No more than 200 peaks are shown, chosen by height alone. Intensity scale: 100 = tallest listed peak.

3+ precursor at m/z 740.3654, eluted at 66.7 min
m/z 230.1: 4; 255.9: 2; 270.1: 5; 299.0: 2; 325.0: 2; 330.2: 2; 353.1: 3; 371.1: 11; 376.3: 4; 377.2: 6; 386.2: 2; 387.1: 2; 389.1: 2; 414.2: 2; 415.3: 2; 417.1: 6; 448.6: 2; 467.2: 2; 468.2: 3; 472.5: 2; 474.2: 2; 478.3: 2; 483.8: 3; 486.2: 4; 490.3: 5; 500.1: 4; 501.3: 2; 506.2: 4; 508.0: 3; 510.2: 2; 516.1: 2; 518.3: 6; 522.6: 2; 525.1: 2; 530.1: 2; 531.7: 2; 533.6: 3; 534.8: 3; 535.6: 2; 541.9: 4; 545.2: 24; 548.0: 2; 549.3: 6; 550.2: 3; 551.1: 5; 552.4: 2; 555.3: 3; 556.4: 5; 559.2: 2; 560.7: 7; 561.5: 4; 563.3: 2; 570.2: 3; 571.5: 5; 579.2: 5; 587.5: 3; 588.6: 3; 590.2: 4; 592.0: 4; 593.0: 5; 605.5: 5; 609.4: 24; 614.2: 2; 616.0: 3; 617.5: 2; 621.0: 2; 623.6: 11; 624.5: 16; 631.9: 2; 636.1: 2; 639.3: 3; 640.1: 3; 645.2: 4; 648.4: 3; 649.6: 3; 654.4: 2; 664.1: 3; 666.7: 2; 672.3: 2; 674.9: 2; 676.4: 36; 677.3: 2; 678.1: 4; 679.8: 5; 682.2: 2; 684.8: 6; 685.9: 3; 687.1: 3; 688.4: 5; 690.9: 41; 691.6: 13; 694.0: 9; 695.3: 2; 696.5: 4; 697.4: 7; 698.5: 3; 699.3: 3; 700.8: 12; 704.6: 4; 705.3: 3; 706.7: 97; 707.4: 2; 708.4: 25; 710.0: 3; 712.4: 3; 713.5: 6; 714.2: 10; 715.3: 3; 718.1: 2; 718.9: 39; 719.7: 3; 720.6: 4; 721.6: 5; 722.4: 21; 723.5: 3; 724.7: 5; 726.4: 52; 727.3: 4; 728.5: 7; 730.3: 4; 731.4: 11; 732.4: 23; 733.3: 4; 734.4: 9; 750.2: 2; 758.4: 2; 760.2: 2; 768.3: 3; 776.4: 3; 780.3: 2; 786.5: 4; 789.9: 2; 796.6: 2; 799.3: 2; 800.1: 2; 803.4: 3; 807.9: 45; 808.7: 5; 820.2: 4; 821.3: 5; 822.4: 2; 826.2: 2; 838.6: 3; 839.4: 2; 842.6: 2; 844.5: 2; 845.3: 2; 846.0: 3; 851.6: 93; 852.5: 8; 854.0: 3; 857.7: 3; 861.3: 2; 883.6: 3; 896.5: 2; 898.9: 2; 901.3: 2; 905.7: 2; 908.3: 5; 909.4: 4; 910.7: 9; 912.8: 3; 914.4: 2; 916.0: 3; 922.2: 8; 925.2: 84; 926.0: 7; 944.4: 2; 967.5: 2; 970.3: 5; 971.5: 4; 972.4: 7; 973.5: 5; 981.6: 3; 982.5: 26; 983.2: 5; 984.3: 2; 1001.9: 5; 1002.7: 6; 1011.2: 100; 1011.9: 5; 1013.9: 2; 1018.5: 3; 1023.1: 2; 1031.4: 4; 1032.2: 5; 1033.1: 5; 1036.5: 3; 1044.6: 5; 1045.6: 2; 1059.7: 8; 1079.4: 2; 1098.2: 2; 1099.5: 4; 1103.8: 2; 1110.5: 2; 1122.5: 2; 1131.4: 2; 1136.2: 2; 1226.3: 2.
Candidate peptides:
  TPGDFSYAYQK(tmt)PEETTR, very strong, 99%
Calculated monoisotopic mass: 2218.0745 Da; Error: -0.1 ppm; Matched intensity: 47%; Cleavages seen: 13 of 16; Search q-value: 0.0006; Protein match: Microtubule-associated protein 1B (MAP1B, P46821); Residues: 1864-1880; Protein's organism: Homo sapiens
Annotation: 371.1 (b4) | 377.2 (y3) | 506.2 (y4) | 545.2 (y7^2) | 609.4 (y8^2) | 690.9 (y9^2) | 700.8 (y16-H2O^3) | 706.7 (y16^3) | 714.2 (y6-H2O) | 726.4 (y10^2) | 732.4 (y6) | 733.3 (y6 iso1) | 734.4 (precursor-H2O^3) | 768.3 (b7) | 807.9 (y11^2) | 851.6 (y12^2) | 925.2 (y13^2) | 982.5 (y14^2) | 1011.2 (y15^2)

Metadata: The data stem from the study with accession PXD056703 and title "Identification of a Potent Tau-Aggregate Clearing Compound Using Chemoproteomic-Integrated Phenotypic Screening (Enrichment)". The sample was obtained from Homo sapiens. Sample conditions: strain: SH-SY5Y; material: cell lysate; extract: streptavidin enrichment of probe-labelled proteins. enzyme=trypsin. Instrument: Orbitrap Fusion Lumos (fragmentation by CID). Fragment m/z values are accurate only to about 0.5.